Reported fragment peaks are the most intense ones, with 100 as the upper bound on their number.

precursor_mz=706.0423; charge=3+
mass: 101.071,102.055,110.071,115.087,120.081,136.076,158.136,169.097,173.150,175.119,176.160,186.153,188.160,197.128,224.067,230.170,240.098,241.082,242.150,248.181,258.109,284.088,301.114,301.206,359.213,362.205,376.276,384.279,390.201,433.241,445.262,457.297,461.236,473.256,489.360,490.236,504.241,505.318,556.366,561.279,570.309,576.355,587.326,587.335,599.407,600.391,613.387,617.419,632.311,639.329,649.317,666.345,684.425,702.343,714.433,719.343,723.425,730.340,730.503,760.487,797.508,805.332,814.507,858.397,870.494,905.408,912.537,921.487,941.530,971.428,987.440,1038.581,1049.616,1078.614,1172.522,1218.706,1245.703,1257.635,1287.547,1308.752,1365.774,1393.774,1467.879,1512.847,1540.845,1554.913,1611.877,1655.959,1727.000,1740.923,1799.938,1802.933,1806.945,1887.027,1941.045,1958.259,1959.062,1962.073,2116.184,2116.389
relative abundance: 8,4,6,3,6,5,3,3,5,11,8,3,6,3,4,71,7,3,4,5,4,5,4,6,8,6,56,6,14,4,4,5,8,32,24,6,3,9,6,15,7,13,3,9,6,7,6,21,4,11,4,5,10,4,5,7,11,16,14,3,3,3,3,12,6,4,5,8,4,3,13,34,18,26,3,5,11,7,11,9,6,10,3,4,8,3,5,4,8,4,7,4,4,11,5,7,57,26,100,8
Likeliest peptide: [TMT6plex]-ENPC[Carbamidomethyl]QEQGDVIQIK[TMT6plex]
Probability correct: 99%
Also possible: none
Modifications: a TMT 6/10/11-plex tag on the N-terminus, carbamidomethylation on C4 and a TMT 6/10/11-plex tag on K14; Elemental formula: C84[13C]8H152N22[15N]2O30S; Theoretical neutral mass: 2115.1036 Da; Error: +0.7 ppm; Cleavages seen: 12 of 13; From protein: Negative elongation factor A (NELFA, Q9H3P2); Precursor neutral mass: 2115.105 Da
Fragment matches:
* 101.071 = immonium Q
* 102.055 = immonium E
* 230.170 = tag ion
* 301.114 = QGD internal
* 359.213 = b1+
* 376.276 = y1+
* 445.262 = a2+
* 473.256 = b2+
* 489.360 = y2+
* 570.309 = b3+
* 599.407 = y3-H2O+
* 600.391 = y3-NH3+
* 617.419 = y3+
* 702.343 = a4+
* 730.340 = b4+
* 730.503 = y4+
* 858.397 = b5+
* 987.440 = b6+
* 1172.522 = b8+
* 1287.547 = b9+

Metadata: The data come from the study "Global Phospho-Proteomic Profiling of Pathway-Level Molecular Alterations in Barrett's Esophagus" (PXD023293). Species sampled: Homo sapiens. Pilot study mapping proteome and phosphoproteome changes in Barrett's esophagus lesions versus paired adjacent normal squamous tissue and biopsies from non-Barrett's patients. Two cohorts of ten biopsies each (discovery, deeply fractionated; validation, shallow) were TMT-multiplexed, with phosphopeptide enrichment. Cleavage enzyme: trypsin. Mass spectrometer used: Q Exactive HF-X. The software merged each recognised isotope cluster into one peak at charge 1.